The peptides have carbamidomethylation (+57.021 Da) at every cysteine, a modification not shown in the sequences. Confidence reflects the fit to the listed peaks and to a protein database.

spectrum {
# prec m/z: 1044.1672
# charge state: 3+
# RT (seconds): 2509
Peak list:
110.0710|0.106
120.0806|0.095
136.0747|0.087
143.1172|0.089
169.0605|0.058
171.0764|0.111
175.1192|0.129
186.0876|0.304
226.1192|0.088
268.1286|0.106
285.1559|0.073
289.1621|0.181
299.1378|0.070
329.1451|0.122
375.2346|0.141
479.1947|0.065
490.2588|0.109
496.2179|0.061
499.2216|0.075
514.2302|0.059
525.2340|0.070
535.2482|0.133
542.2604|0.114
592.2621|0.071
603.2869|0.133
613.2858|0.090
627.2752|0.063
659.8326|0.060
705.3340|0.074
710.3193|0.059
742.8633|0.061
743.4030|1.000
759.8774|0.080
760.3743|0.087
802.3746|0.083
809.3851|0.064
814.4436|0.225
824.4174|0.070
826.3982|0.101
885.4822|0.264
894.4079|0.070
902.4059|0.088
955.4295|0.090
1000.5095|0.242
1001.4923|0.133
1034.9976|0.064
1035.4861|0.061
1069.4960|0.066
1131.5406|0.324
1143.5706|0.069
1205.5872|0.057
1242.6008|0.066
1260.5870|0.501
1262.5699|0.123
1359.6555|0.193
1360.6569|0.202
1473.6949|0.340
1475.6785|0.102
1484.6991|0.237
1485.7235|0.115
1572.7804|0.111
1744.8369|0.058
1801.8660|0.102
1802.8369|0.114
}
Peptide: YYQHLYSIHLAEQPEDSTMQLADHIK
Assignment confidence: 90%
Elemental formula: C140H208N36O44S
Monoisotopic mass: 3129.4866 Da
Precursor error: -2.2 ppm
Share of listed intensity explained: 16%
Bond coverage: 8 of 25
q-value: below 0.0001
Organism: Bos taurus
Assignments: 1143.57: y10, 1484.70: y13, 742.86: y13^2, 592.26: b4, 705.33: b5, 955.43: b7, 1205.59: b9, 603.29: b9^2, 659.83: b10^2, 759.88: b12^2, 1475.68: y25-NH3^2, 299.14: a2, 110.07: imm. H, 136.07: imm. Y, 760.37: b12^2+i

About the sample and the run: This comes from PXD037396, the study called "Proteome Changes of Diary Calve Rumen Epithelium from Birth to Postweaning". The sample analysed here came from Bos taurus. Experimental condition: strain: Holstein; material: rumen epithelium. Enzyme used for proteolysis: trypsin. The spectra come from Q Exactive HF, and fragmentation was by HCD.